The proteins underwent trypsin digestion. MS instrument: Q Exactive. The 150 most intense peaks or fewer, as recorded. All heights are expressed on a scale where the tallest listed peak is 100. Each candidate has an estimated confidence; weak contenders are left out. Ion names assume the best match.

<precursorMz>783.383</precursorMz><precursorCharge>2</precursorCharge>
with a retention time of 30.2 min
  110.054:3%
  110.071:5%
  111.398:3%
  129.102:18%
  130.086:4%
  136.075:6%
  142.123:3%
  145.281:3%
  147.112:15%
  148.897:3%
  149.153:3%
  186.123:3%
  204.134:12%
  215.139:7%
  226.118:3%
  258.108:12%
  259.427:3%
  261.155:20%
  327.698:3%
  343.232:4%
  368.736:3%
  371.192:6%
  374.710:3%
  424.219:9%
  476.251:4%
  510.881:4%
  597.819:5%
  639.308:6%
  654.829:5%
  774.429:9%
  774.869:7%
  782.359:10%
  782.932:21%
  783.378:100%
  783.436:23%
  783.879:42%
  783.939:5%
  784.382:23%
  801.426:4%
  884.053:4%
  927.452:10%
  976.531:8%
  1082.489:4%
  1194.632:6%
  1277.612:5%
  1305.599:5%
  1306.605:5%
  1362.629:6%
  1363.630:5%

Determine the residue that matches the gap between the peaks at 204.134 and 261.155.
A difference of 57.021 is observed; it matches glycine (G), residue mass 57.021.

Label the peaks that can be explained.
129.102 y1-H2O, 130.086 y1-NH3, 136.075 immonium Y, 147.112 y1, 186.123 y2-H2O, 204.134 y2, 258.108 b3, 261.155 y3, 371.192 b4, 424.219 y4, 639.308 y6, 654.829 y12²⁺, 774.869 precursor-NH3²⁺, 783.378 precursor²⁺, 783.879 precursor²⁺ 13C, 784.382 precursor²⁺ 13C2, 927.452 b9, 1082.489 y10, 1277.612 a12, 1305.599 b12, 1306.605 b12 13C, 1362.629 b13, 1363.630 b13 13C

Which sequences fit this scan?
1) AGELIDRGDNTYGGK - 0.99

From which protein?
Sterol carrier protein 2 (SCP2, A0A671V0N2), residues 347 to 361.

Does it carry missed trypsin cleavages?
1: after R7.

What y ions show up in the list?
y1, y2, y3, y4, y6, y10 and y12.